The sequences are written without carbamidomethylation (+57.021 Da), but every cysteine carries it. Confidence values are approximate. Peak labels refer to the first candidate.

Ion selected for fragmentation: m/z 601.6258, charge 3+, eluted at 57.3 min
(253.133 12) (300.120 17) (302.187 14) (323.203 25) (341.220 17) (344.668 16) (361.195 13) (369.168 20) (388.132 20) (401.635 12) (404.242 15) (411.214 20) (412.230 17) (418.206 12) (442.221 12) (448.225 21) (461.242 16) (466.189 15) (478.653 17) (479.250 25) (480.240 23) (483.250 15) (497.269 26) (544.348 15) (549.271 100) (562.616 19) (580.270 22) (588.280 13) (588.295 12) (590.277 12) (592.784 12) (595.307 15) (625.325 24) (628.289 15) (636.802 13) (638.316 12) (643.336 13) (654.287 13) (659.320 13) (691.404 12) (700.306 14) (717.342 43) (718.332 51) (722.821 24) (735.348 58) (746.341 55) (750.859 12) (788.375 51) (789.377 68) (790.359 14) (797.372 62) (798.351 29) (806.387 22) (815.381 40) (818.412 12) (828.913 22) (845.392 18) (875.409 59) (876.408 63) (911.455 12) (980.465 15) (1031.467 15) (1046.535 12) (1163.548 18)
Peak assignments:
549.271: y4
876.408: y7-H2O M+1
797.372: b8
875.409: y7-H2O
735.348: y5
718.332: y5-NH3
788.375: y6-H2O
717.342: y5-H2O
480.240: b5-H2O
806.387: y6
448.225: y3
411.214: b4
980.465: b10-NH3
361.195: y2
Matches:
1. [Gln->pyro-Glu]-QIVSSQNGLSAWTSWR (confidence 90%)
Mods: cyclisation to pyroglutamate on the N-terminus | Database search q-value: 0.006

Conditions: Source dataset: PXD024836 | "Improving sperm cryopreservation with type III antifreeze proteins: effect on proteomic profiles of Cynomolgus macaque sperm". Experimental condition: organism: Macaca fascicularis; material: sperm. The sample was digested using trypsin. What were the spectra measured on? timsTOF Pro.